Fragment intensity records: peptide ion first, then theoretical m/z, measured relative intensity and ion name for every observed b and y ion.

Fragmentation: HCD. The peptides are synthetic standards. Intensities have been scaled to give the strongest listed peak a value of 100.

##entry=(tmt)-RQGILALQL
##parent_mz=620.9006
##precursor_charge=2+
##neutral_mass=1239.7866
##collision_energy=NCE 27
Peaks
(132.102 1) "y1"
(260.160 13) "y2"
(342.721 2) "b4^2"
(373.245 4) "y3"
(386.271 3) "b1"
(399.263 6) "b5^2"
(434.782 10) "b6^2"
(444.282 1) "y4"
(491.324 28) "b7^2"
(555.353 100) "b8^2"
(557.366 1) "y5"
(684.435 2) "b4"
(797.519 2) "b5"
(868.557 4) "b6"
(981.641 7) "b7"

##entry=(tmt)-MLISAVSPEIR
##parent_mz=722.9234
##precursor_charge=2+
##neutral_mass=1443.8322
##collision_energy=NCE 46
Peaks
(175.119 76) "y1"
(288.203 71) "y2"
(361.211 100) "b1"
(417.246 2) "y3"
(474.295 69) "b2"
(514.298 17) "y4"
(587.379 32) "b3"
(601.330 8) "y5"
(674.411 47) "b4"
(700.399 4) "y6"
(745.448 31) "b5"
(771.436 6) "y7"
(844.516 8) "b6"
(858.468 13) "y8"
(931.548 5) "b7"
(971.552 7) "y9"
(1084.636 6) "y10"
(1270.728 2) "b10"

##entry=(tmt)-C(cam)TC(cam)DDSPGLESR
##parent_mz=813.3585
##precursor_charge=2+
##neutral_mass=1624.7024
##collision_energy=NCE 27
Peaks
(175.119 4) "y1"
(262.151 34) "y2"
(390.201 11) "b1"
(491.249 5) "b2"
(651.279 3) "b3"
(658.352 9) "y6"
(745.384 100) "y7"
(766.306 35) "b4"
(860.411 29) "y8"
(881.333 93) "b5"
(968.365 13) "b6"
(975.438 3) "y9"
(1122.439 2) "b8"
(1135.468 3) "y10"
(1235.523 2) "b9"
(1236.516 7) "y11"
(1364.566 13) "b10"
(1451.598 3) "b11"

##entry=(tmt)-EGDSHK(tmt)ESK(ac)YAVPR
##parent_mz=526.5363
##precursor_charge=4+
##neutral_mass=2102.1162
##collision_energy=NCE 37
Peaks
(175.119 12) "y1"
(272.172 34) "y2"
(303.174 2) "y5^2"
(359.213 4) "b1"
(371.240 20) "y3"
(371.542 31) "b6^3"
(378.180 20) "b5^2"
(388.227 3) "y6^2"
(414.556 42) "b7^3"
(416.234 3) "b2"
(442.277 67) "y4"
(443.566 19) "b8^3"
(495.951 11) "y10^3"
(500.268 37) "b9^3"
(524.961 44) "y11^3"
(531.261 100) "b3"
(554.623 19) "b10^3"
(556.809 15) "b6^2"
(578.302 8) "b11^3"
(605.341 79) "y5"
(611.325 3) "b12^3"
(618.293 39) "b4"
(621.330 14) "b7^2"
(643.675 3) "b13^3"
(664.846 18) "b8^2"
(674.893 45) "y9^2"
(749.899 12) "b9^2"
(755.352 2) "b5"
(775.446 18) "y6"
(831.430 2) "b10^2"
(844.452 4) "y12^2"
(862.478 18) "y7"
(866.949 3) "b11^2"
(991.521 16) "y8"

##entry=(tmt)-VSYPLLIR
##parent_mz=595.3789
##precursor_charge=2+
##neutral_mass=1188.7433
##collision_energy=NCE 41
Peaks
(175.119 100) "y1"
(288.203 11) "y2"
(329.239 17) "b1"
(401.287 20) "y3"
(416.271 22) "b2"
(514.371 1) "y4"
(579.334 66) "b3"
(611.424 14) "y5"
(676.387 9) "b4"
(774.487 5) "y6"
(789.471 42) "b5"
(861.519 22) "y7"
(902.555 13) "b6"

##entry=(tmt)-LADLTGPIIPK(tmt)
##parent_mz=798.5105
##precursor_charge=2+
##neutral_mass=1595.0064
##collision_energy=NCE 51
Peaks
(343.254 34) "b1"
(376.276 18) "y1"
(414.291 18) "b2"
(473.328 40) "y2"
(529.318 100) "b3"
(586.413 2) "y3"
(642.402 13) "b4"
(743.450 8) "b5"
(800.472 12) "b6"
(897.524 2) "b7"

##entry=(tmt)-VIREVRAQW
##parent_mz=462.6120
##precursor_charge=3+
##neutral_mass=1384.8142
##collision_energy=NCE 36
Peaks
(205.097 36) "y1"
(299.716 40) "b3^2"
(329.239 100) "b1"
(364.237 36) "b4^2"
(413.771 25) "b5^2"
(442.323 55) "b2"
(527.340 75) "b7^2"
(529.299 22) "y8^2"
(560.294 18) "y4"
(591.369 9) "b8^2"
(659.362 45) "y5"
(788.405 51) "y6"
(826.535 11) "b5"

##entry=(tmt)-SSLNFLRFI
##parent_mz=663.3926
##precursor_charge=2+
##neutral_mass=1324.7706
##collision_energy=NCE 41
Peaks
(132.102 3) "y1"
(279.170 16) "y2"
(317.202 15) "b1"
(404.234 31) "b2"
(405.237 6) "y6^2"
(435.271 10) "y3"
(517.318 29) "b3"
(524.311 19) "b7^2"
(548.355 5) "y4"
(631.361 100) "b4"
(695.424 4) "y5"
(778.430 47) "b5"
(809.467 5) "y6"
(891.514 15) "b6"
(922.551 3) "y7"
(1009.583 6) "y8"

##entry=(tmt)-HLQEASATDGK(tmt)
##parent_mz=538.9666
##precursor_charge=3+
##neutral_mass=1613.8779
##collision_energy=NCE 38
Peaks
(184.118 2) "b1^2"
(240.660 4) "b2^2"
(304.690 44) "b3^2"
(325.190 2) "y4^2"
(367.229 57) "b1"
(369.211 58) "b4^2"
(376.276 13) "y1"
(404.729 26) "b5^2"
(433.297 100) "y2"
(439.743 29) "y7^2"
(448.245 8) "b6^2"
(480.313 43) "b2"
(548.324 64) "y3"
(608.372 18) "b3"
(649.372 54) "y4"
(720.409 15) "y5"
(737.414 11) "b4"
(807.441 14) "y6"
(808.451 14) "b5"
(878.478 9) "y7"
(895.484 5) "b6"

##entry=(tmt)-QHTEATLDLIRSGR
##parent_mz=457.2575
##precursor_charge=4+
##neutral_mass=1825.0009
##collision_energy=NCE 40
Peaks
(175.119 27) "y1"
(232.140 6) "y2"
(238.140 2) "y4^2"
(248.147 29) "b2^2"
(294.682 5) "y5^2"
(298.671 20) "b3^2"
(319.172 23) "y3"
(351.224 85) "y6^2"
(358.229 100) "b1"
(363.193 11) "b4^2"
(398.711 7) "b5^2"
(408.738 14) "y7^2"
(449.235 3) "b6^2"
(465.280 17) "y8^2"
(475.274 4) "y4"
(495.288 35) "b2"
(515.804 22) "y9^2"
(551.322 36) "y10^2"
(563.291 2) "b8^2"
(588.358 3) "y5"
(596.335 3) "b3"
(615.844 16) "y11^2"
(666.367 7) "y12^2"
(701.442 3) "y6"
(725.378 3) "b4"
(796.415 2) "b5"
(816.469 4) "y7"
(929.553 2) "y8"

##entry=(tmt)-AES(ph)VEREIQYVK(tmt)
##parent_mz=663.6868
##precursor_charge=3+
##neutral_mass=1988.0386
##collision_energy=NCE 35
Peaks
(301.207 19) "b1"
(376.276 100) "y1"
(430.250 18) "b2"
(475.344 39) "y2"
(491.234 5) "b6^2"
(555.755 6) "b7^2"
(582.851 41) "y7^2"
(612.297 6) "b8^2"
(638.407 40) "y3"
(647.372 13) "y8^2"
(676.326 6) "b9^2"
(696.906 29) "y9^2"
(757.858 4) "b10^2"
(766.466 23) "y4"
(825.359 3) "b5"
(879.550 11) "y5"
(1008.593 8) "y6"

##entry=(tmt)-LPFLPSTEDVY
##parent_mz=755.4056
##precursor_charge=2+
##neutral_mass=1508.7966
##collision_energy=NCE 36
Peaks
(182.081 4) "y1"
(281.150 2) "y2"
(343.254 31) "b1"
(440.307 3) "b2"
(587.375 46) "b3"
(700.460 100) "b4"
(884.544 7) "b6"
(985.592 2) "b7"
(1114.635 2) "b8"
(1229.661 15) "b9"

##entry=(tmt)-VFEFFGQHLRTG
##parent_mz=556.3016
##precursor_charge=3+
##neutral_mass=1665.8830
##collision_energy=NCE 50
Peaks
(177.087 4) "y2"
(292.169 7) "y5^2"
(329.239 100) "b1"
(333.188 15) "y3"
(446.272 30) "y4"
(476.307 72) "b2"
(583.331 15) "y5"
(605.350 83) "b3"
(711.390 3) "y6"
(752.418 10) "b4"
(768.411 10) "y7"
(899.486 2) "b5"
(915.480 2) "y8"
(956.508 1) "b6"

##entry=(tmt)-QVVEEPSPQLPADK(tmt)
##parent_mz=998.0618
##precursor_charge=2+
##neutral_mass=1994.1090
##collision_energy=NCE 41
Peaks
(358.229 100) "b1"
(376.276 60) "y1"
(457.297 66) "b2"
(491.303 13) "y2"
(556.366 41) "b3"
(562.340 5) "y3"
(659.393 68) "y4"
(685.408 44) "b4"
(772.477 11) "y5"
(814.451 30) "b5"
(911.504 4) "b6"
(997.588 8) "y7"
(998.536 9) "b7"
(1181.673 3) "y9"
(1223.647 2) "b9"